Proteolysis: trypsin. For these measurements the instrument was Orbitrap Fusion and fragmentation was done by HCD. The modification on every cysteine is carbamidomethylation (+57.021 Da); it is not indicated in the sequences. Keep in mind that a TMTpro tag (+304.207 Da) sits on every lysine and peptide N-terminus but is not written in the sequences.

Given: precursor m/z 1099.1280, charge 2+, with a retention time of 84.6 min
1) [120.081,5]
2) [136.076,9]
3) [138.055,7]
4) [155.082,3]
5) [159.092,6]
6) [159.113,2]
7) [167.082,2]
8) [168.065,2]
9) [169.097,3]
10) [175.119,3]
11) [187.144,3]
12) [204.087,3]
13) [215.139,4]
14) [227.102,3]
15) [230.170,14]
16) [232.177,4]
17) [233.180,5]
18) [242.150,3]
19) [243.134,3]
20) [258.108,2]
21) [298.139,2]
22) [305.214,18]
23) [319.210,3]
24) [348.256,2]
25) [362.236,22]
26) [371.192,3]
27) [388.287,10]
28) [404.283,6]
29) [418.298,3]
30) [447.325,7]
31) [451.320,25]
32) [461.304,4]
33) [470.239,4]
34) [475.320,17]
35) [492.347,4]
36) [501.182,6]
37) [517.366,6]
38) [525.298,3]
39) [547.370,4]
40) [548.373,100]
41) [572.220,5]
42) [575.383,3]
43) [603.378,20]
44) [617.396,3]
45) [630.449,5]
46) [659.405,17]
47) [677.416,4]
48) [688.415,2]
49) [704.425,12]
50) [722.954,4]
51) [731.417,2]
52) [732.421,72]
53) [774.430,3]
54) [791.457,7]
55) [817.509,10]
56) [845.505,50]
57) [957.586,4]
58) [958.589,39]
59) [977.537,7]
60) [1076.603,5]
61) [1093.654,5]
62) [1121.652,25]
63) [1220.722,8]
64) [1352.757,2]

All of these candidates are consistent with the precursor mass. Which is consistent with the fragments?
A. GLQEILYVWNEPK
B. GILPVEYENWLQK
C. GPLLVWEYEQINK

GLQEILYVWNEPK, candidate A.

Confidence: 0.99
Peak annotations: imm. Y 136.076, imm. W 159.092, internal-EI-CO 215.139, internal-EP 227.102, internal-LQ 242.150, internal-EI 243.134, internal-QE 258.108, whole tag 305.214, b(1) 362.236, internal-LQE 371.192, a(2) 447.325, y(1) 451.320, b(2) 475.320, y(2) 548.373, a(3) 575.383, b(3) 603.378, y(3)-H2O 659.405, y(3) 677.416, a(4) 704.425, b(4) 732.421, y(4)-NH3 774.430, y(4) 791.457, a(5) 817.509, b(5) 845.505, b(6) 958.589, y(5) 977.537, y(6) 1076.603, a(7) 1093.654, b(7) 1121.652, b(8) 1220.722, y(8) 1352.757